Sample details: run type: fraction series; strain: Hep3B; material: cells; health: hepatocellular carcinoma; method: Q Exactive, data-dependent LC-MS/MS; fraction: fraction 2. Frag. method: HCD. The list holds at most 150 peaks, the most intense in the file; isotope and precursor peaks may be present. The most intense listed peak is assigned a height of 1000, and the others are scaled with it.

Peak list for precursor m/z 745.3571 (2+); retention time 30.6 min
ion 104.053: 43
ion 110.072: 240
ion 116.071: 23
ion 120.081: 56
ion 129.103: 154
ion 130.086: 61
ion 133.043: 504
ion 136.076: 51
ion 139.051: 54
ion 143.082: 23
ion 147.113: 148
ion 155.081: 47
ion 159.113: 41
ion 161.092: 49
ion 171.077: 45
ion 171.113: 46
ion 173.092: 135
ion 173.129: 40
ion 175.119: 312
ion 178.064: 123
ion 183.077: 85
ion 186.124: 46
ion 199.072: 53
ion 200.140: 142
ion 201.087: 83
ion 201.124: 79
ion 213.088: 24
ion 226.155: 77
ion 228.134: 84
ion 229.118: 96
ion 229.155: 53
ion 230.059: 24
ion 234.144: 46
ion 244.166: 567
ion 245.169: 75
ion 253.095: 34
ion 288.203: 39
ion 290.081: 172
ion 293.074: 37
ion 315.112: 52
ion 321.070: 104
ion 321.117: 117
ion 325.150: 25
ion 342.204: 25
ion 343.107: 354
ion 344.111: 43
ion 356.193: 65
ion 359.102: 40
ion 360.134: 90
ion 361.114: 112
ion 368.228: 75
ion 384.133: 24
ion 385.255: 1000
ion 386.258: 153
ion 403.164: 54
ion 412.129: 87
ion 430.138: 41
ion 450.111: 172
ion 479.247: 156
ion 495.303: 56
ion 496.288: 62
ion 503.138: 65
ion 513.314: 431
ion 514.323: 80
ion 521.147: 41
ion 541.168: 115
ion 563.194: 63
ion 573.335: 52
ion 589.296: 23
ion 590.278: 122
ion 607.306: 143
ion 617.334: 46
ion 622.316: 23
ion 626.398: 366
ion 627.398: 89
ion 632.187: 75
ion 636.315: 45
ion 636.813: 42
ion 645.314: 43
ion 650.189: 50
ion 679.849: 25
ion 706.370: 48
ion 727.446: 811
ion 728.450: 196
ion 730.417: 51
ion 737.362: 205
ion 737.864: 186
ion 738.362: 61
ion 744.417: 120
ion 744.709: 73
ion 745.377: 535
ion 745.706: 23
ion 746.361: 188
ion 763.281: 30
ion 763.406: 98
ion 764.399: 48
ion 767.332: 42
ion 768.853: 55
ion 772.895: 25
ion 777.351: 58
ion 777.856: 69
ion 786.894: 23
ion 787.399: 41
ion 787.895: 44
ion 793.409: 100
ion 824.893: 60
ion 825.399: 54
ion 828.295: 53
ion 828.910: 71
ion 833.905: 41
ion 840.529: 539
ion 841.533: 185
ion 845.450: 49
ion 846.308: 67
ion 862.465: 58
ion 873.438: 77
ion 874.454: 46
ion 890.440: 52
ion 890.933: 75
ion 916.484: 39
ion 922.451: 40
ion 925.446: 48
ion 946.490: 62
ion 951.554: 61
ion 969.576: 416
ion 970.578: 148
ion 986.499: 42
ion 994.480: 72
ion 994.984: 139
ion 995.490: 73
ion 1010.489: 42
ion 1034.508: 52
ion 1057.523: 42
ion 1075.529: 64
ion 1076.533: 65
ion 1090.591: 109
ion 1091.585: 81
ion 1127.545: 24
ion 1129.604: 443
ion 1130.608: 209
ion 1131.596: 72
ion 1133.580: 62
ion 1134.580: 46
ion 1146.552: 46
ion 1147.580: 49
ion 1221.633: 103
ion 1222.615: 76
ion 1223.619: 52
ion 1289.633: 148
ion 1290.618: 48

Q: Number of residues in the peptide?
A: The peptide has 12 residues.

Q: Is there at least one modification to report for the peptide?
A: Yes, it has carbamidomethylation on C3 and carbamidomethylation on C4.

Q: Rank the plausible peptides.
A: EAC(cam)C(cam)ELTLQPLR
Assignment confidence: 99%
Not ruled out: n/a

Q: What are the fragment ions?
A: [(175.119, "y1"), (288.203, "y2"), (385.255, "y3"), (513.314, "y4"), (626.398, "y5"), (727.446, "y6"), (840.529, "y7"), (969.576, "y8"), (1129.604, "y9"), (1289.633, "y10"), (645.314, "y10++"), (201.087, "b2"), (361.114, "b3"), (521.147, "b4"), (650.189, "b5"), (763.281, "b6"), (368.228, "y3-NH3"), (495.303, "y4-H2O"), (496.288, "y4-NH3"), (951.554, "y8-H2O"), (636.315, "y10-H2O++"), (183.077, "b2-H2O"), (343.107, "b3-H2O"), (503.138, "b4-H2O"), (846.308, "b7-H2O"), (173.092, "a2"), (290.081, "int(C(cam)E)"), (293.074, "int(C(cam)C(cam)-CO)"), (321.070, "int(C(cam)C(cam))"), (403.164, "int(C(cam)EL)"), (450.111, "int(C(cam)C(cam)E)"), (563.194, "int(C(cam)C(cam)EL)"), (133.043, "C(cam) immonium"), (344.111, "b3-H2O M+1"), (386.258, "y3 M+1"), (514.323, "y4 M+1"), (627.398, "y5 M+1"), (636.813, "y10-H2O++ M+1"), (728.450, "y6 M+1"), (841.533, "y7 M+1"), (970.578, "y8 M+1"), (1130.608, "y9 M+1")]

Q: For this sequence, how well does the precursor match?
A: From the calculated m/z, 745.3605, an error of -4.6 ppm follows.

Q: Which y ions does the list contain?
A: y1, y2, y3, y4, y5, y6, y7, y8, y9 and y10.